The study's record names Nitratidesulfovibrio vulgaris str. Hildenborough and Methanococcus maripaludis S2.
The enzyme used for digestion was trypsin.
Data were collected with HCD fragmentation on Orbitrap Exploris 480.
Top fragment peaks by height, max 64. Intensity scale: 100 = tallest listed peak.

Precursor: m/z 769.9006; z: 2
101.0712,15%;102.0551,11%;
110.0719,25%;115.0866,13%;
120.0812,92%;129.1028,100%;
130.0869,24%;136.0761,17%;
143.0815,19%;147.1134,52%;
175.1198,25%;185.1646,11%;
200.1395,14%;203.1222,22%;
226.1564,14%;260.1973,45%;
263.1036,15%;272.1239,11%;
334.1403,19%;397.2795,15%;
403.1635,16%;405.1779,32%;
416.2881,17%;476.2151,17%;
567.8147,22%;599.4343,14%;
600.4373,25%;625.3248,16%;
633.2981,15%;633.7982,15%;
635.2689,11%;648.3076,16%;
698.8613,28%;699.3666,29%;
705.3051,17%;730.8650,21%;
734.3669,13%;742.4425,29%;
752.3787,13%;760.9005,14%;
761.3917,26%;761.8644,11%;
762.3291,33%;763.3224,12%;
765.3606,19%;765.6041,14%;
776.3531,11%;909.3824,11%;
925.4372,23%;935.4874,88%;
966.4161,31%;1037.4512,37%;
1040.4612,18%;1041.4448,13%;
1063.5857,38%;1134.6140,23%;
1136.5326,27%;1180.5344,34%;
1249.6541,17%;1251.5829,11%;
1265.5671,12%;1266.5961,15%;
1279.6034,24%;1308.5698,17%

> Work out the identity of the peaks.
y1 147.1134, y2 260.1973, y4 416.2881, y9 935.4874, y10 1063.5857, y11 1134.6140, y11++ 567.8147, y12 1249.6541, y12++ 625.3248, y13++ 698.8613, y14++ 734.3669, b2 143.0815, b4 405.1779, b5 476.2151, b8 776.3531, b12 1180.5344, b13 1279.6034, y1-H2O 129.1028, y1-NH3 130.0869, a2 115.0866, precursor-H2O++ 760.9005, precursor-NH3++ 761.3917, AK internal 200.1395, FD internal 263.1036, AFD internal 334.1403, imm(E) 102.0551, imm(F) 120.0812, y13++ iso1 699.3666

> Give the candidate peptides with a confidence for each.
1. AAFDAKGDEFAGVIK (99%)